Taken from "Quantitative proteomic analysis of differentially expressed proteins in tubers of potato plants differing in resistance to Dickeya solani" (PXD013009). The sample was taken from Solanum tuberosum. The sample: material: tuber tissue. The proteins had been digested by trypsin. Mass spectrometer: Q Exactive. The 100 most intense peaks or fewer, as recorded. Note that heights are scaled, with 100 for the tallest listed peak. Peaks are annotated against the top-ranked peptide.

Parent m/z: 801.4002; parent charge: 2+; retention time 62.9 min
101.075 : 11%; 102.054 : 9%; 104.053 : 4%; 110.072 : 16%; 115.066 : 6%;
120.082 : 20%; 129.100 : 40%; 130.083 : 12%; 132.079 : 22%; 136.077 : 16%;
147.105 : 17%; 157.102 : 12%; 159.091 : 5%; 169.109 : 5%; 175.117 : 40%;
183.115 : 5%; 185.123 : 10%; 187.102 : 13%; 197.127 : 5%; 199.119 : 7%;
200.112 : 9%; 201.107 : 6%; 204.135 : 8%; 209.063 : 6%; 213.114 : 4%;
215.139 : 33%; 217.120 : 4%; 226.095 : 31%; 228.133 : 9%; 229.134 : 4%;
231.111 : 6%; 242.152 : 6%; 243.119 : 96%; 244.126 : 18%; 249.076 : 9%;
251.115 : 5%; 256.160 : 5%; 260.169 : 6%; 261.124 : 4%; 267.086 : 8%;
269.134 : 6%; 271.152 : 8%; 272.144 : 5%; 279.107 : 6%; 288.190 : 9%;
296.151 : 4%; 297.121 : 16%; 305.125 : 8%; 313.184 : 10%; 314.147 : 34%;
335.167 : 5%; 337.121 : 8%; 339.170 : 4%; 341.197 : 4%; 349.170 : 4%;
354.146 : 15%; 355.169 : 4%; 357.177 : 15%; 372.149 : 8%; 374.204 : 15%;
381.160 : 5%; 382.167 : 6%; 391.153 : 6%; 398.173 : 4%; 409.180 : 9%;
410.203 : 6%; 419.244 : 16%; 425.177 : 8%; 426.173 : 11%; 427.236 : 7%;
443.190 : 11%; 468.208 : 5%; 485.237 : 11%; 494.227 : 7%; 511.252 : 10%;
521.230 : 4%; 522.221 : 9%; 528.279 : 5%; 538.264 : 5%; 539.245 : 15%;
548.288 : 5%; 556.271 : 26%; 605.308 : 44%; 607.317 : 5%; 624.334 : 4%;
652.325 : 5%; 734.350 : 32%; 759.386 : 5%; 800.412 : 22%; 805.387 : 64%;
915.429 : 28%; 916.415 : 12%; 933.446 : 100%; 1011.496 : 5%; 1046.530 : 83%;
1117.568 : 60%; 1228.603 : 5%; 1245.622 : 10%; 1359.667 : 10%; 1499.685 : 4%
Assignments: 175.12 y1 +R, 419.24 y3 +MI, 548.29 y4 +E, 605.31 y5 +G, 734.35 y6 +E, 805.39 y7 +A, 933.45 y8 +Q, 1046.53 y9 +I, 1117.57 y10 +A, 1245.62 y11 +Q, 1359.67 y12 +N, 357.18 b3 +LEN, 485.24 b4 +Q, 556.27 b5 +A, 915.43 y8-H2O, 916.42 y8-NH3, 1228.60 y11-NH3, 339.17 b3-H2O, 468.21 b4-NH3, 538.26 b5-H2O, 539.25 b5-NH3, 652.33 b6-NH3, 215.14 a2, 528.28 a5, 242.15 int. IQ, 314.15 int. NQA, 372.15 int. ENQ, 443.19 int. ENQA, 102.05 immonium E, 104.05 immonium M
Peptide call: LENQAIQAEGEMIR (prob. 0.99)
Modifications: none | Formula: C66H112N20O24S | Mass error: -1.3 ppm | Explained intensity: 49% | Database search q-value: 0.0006 | Observed mass: 1600.786 Da